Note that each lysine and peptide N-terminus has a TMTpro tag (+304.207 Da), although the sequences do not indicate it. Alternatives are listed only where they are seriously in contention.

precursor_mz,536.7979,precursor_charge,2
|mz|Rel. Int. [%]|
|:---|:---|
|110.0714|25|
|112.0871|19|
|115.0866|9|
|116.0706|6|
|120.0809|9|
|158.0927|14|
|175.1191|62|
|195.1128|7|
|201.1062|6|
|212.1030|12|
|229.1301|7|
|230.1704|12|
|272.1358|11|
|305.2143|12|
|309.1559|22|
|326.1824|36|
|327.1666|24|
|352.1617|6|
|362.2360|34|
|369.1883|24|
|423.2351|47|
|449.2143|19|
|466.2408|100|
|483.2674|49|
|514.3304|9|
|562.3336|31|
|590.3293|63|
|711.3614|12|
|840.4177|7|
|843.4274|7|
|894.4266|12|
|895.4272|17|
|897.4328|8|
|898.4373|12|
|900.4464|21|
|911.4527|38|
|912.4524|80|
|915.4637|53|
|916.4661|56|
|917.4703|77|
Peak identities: y1+ (175.12) | y4+ (483.27) | y6+ (711.36) | b1+ (362.24) | b3+ (590.33) | y1-NH3+ (158.09) | y2-NH3+ (272.14) | y3-NH3+ (369.19) | y4-NH3+ (466.24) | a3+ (562.33) | int. PPN (309.16) | imm R-NH3 (112.09) | intact tag (305.21)
Assignment: GPMPPNR [95%]
Elemental formula: C40[13C]7H78N12[15N]2O12S; Monoisotopic mass: 1071.5820 Da; Explained intensity: 42%; Backbone bonds with an ion: 3 of 6; From protein: Serrate RNA effector molecule homolog (SRRT, Q9BXP5); Location: 647-653; Order not fixed by the main ion series: P2-M3, P4-N6

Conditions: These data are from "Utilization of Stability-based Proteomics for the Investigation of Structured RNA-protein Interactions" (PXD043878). The sample material stems from Homo sapiens. Recorded for this sample: strain: LNCaP; material: nuclear lysate. The protease here was trypsin. These are HCD spectra acquired on Orbitrap Exploris 480.